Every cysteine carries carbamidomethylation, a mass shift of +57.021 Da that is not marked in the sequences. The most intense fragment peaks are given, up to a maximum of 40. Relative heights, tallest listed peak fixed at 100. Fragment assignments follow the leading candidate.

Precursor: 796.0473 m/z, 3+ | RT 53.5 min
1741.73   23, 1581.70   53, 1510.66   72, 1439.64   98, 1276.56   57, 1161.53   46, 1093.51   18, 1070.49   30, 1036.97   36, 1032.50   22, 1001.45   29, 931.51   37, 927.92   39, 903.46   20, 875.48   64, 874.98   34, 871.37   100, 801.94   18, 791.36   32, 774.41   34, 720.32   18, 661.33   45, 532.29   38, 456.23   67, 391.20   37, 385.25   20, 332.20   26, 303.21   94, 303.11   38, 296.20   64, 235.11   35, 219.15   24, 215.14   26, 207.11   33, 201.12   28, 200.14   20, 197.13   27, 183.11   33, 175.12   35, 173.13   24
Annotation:
175.12: y1 +R
303.21: y2 +K
532.29: y5 +GGD
661.33: y6 +E
774.41: y7 +L
903.46: y8 +E
1032.50: y9 +E
1161.53: y10 +E
1276.56: y11 +D
1439.64: y12 +Y
720.32: y12^2+
1510.66: y13 +A
1581.70: y14 +A
791.36: y14^2+
1741.73: y15 +C
871.37: y15^2+
927.92: y16^2+ +L
1001.45: y17^2+ +F
1036.97: y18^2+ +A
1093.51: y19^2+ +L
201.12: b2 +VT
385.25: b4 +LA
183.11: b2-H2O
296.20: b3-H2O
173.13: a2
197.13: int TL-H2O
207.11: int AY-CO
215.14: int TL
235.11: int AY
303.11: int CAA
332.20: int LAF
Ranking:
1) VTLAFLCAAYDEEELEGGDKR (confidence 99%)
Mods: only the fixed ones
Monoisotopic mass: 2385.1158 Da
Error: +1.8 ppm
Backbone bonds with an ion: 17 of 20
Precursor neutral mass: 2385.120 Da
Residues the ladder does not order: V1-T2, G17-D19

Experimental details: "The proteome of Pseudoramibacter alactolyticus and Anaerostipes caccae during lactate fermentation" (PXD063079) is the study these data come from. Species in the dataset: Anaerostipes caccae and Pseudoramibacter alactolyticus. Enzyme used for proteolysis: trypsin. Spectra were acquired by HCD fragmentation; the instrument was Q Exactive.